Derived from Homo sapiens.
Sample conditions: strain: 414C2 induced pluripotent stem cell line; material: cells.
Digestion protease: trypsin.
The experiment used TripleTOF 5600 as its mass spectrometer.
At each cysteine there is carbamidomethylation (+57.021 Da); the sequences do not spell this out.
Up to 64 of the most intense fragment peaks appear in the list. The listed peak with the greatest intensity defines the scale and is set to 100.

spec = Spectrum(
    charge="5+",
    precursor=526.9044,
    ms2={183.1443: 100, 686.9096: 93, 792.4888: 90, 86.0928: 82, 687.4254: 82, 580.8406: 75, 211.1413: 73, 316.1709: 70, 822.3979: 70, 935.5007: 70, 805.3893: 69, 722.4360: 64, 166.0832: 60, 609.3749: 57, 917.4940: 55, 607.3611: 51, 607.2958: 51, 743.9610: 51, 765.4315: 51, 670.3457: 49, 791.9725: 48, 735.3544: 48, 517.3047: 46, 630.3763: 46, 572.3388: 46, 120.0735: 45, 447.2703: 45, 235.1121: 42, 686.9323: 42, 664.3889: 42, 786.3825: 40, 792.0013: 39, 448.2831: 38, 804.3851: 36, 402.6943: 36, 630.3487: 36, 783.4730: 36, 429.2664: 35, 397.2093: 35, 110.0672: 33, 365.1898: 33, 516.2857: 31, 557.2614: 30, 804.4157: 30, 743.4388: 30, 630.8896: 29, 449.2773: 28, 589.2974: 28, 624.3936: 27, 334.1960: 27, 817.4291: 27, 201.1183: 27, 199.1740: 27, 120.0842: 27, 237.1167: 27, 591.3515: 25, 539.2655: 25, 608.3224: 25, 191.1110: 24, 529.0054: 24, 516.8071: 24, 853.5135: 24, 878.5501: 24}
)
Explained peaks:
mz,ion
624.3936,y5
448.2831,y8++ +ITG
516.8071,y9++ +H
580.8406,y10++ +Q
630.3763,y11++ +V
686.9096,y12++ +L
791.9725,y14++ +PI
447.2703,b4
607.2958,b5 +C
735.3544,b6 +Q
822.3979,b7 +S
607.3611,y5-NH3
664.3889,y6-NH3
765.4315,y7-NH3
783.4730,y14-NH3++
316.1709,b3-H2O
429.2664,b4-H2O
589.2974,b5-H2O
804.3851,b7-H2O
402.6943,b7-H2O++
365.1898,int(VQH)
What it could be:
* HPVLCQSLLPILVQHITGPVRPR	firm
Modifications: only the fixed ones
Monoisotopic mass: 2629.5003 Da
Share of listed intensity explained: 35%
Bonds covered: 11 of 22
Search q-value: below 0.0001
Source protein: Myb-binding protein 1A (MYBBP1A, Q9BQG0)
Location: 1005-1027